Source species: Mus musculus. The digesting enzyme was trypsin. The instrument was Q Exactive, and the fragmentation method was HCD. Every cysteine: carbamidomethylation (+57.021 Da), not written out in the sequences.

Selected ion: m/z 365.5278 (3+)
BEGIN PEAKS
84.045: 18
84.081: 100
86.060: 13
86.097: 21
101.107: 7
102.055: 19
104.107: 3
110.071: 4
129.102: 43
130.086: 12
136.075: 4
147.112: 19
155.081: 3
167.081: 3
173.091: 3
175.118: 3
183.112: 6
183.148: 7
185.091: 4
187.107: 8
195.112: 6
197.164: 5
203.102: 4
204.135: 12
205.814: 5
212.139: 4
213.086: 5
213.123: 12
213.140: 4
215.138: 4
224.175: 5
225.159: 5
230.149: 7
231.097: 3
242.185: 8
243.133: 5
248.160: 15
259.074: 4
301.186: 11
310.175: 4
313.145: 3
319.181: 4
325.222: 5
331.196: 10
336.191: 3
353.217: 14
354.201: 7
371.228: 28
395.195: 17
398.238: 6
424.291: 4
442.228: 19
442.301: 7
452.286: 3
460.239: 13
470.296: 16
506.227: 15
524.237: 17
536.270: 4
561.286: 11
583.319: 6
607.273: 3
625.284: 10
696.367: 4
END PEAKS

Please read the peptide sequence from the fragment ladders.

Given a precursor m/z of 365.5278 and a charge of 3+, the neutral mass equals 1093.562 Da.

y series (read from the C-terminus; start 19.018, water plus a proton):
y1 147.112: +128.094 = K
y2 248.160: +101.048 = T
y3 395.195: +147.035 = M(+15.99)
y4 524.237: +129.042 = E
y5 625.284: +101.047 = T
From the last y ion to the whole peptide (MH+): 469.28 = an unresolved gap

The b-ion series, read from the N-terminus, with a start of 1.007 (one proton):
b2 242.185: +241.178 = a gap consistent with K + L/I
b3 371.228: +129.043 = E
b4 470.296: +99.068 = V

So far the sequence reads <gap 241.178>EVTEM[Oxidation]TK, with masses in place of the unread parts.

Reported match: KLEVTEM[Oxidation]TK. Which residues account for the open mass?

241.178 Da is KL, whose residues add up to 241.179.
The peptide's calculated mass is 1093.569 Da.

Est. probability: 99%
Fragment annotation: 147.112 = y1 | 248.160 = y2 | 395.195 = y3 | 524.237 = y4 | 625.284 = y5 | 313.145 = y5++ | 242.185 = b2 | 371.228 = b3 | 470.296 = b4 | 129.102 = y1-H2O | 130.086 = y1-NH3 | 230.149 = y2-H2O | 331.196 = y3-CH4SO | 460.239 = y4-CH4SO | 506.227 = y4-H2O | 561.286 = y5-CH4SO | 607.273 = y5-H2O | 224.175 = b2-H2O | 225.159 = b2-NH3 | 353.217 = b3-H2O | 354.201 = b3-NH3 | 452.286 = b4-H2O | 101.107 = a1 | 442.301 = a4 | 84.045 = E-H2O immonium | 84.081 = K-NH3 immonium | 86.097 = L/I immonium | 102.055 = E immonium